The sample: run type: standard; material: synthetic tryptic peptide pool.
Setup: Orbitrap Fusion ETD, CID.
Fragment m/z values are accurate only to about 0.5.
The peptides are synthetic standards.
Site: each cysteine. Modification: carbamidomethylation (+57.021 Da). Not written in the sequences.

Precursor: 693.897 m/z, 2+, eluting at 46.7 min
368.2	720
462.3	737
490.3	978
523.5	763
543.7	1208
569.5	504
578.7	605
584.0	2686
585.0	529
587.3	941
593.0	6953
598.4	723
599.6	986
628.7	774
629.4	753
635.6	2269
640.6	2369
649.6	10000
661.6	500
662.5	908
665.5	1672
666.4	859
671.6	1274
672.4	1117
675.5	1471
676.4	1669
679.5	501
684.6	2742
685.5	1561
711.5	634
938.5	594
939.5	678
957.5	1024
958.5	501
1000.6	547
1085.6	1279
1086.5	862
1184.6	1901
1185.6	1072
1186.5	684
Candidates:
- ESGISLKEIQVLA	99%
Explained intensity: 46%
Neutral mass: 1385.779 Da
Termini: one end was not made by the enzyme
Marked peaks: [(649.6, "b12 2+"), (593.0, "b11 2+"), (1184.6, "b11"), (1085.6, "b10"), (672.4, "y6"), (1185.6, "b11 iso1"), (957.5, "b9"), (587.3, "b6"), (1086.5, "b10 iso1"), (939.5, "b9-H2O"), (1000.6, "y9"), (958.5, "b9 iso1")]